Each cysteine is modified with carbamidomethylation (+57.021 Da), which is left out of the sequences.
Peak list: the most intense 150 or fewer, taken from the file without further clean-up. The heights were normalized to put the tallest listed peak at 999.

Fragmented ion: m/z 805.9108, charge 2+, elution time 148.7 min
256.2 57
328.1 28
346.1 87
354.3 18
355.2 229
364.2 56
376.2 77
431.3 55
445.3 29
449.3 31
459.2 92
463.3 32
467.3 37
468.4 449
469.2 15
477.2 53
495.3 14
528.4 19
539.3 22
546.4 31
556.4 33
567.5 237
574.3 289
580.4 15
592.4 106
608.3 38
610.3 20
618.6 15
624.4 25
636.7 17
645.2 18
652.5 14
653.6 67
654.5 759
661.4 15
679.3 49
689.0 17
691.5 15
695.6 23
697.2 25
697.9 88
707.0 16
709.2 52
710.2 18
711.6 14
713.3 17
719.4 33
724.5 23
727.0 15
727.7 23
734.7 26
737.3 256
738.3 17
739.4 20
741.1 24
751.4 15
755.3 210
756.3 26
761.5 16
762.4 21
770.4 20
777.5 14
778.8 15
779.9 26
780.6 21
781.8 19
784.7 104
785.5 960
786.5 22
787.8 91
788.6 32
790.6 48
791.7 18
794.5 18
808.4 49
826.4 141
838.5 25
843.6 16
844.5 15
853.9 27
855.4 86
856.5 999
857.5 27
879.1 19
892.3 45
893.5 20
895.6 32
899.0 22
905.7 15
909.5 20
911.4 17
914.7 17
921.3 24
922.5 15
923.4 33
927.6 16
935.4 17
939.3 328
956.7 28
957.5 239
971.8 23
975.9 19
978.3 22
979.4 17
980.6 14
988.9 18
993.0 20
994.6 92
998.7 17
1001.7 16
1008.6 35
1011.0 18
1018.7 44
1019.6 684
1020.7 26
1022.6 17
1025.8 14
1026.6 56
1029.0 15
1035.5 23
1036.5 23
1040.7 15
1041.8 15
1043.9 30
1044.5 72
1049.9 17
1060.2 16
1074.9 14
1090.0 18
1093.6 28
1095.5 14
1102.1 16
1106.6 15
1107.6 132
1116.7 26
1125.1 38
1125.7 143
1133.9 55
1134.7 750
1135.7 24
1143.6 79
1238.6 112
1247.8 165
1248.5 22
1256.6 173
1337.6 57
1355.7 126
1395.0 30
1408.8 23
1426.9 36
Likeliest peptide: ESFLDYAMSVIVAR(+10)
Match confidence: 99%
PTMs: a heavy SILAC label on R14; Precursor mass error: +1.3 ppm; Cleavages seen: 12 of 13; Residues whose order the peaks leave open: E1-S2
Assigned peaks:
y2	256.2
b3-H2O	346.1
y3	355.2
b3	364.2
a4	449.3
b4-H2O	459.2
y4	468.4
y4 M+1	469.2
b4	477.2
y5	567.5
b5-H2O	574.3
b5	592.4
y11++	624.4
y6	654.5
y12++	697.9
b6-H2O	737.3
b6-H2O M+1	738.3
b6	755.3
b6 M+1	756.3
y7	785.5
y7 M+1	786.5
b7-H2O	808.4
b7	826.4
y8-H2O	838.5
y8	856.5
y8 M+1	857.5
b8	957.5
y9	1019.6
y9 M+1	1020.7
b9-H2O	1026.6
b9	1044.5
y10-H2O	1116.7
b10-H2O	1125.7
y10	1134.7
y10 M+1	1135.7
b10	1143.6
b11-H2O	1238.6
y11	1247.8
b11	1256.6
b12-H2O	1337.6
b12	1355.7
b13-H2O	1408.8
b13	1426.9

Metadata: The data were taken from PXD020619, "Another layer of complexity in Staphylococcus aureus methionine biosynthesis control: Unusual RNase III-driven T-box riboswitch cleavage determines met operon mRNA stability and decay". The sample under study is from Staphylococcus aureus subsp. aureus str. Newman. The proteins underwent trypsin digestion. Fragmentation was carried out by CID. Low-resolution MS/MS; allow 0.5 m/z on fragment masses.